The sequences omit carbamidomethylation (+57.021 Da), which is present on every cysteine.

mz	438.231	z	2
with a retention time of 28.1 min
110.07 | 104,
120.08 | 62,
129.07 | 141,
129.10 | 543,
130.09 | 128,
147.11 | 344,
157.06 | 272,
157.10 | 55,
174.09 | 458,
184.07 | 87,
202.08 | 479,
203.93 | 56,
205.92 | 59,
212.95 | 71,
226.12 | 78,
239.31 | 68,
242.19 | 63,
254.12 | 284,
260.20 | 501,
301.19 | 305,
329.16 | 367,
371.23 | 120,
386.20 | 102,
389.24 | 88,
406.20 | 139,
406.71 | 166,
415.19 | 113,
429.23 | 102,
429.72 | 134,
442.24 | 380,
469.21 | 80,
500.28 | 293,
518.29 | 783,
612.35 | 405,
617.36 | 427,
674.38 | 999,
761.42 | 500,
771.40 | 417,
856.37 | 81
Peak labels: {"y1": 147.11, "y2": 260.20, "y3": 389.24, "y4": 518.29, "y5": 617.36, "y6": 674.38, "y7": 761.42, "b2": 202.08, "y1-H2O": 129.10, "y1-NH3": 130.09, "y2-H2O": 242.19, "y3-H2O": 371.23, "y4-H2O": 500.28, "b2-H2O": 184.07, "b5-H2O": 469.21, "a2": 174.09, "prec-H2O²⁺": 429.23, "prec-NH3²⁺": 429.72, "internal GV": 157.10, "internal GVEE": 415.19}
Leading candidate: NSGVEEIK
Confidence in the match: confident
Formula: C36H62N10O15; Share of listed intensity explained: 64%; Backbone bonds with an ion: 7 of 7; Taxon: Homo sapiens; Precursor neutral mass: 874.447 Da; Order not shown by the fragments: none

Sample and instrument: Organism of origin: Homo sapiens. The spectra were recorded with HCD fragmentation.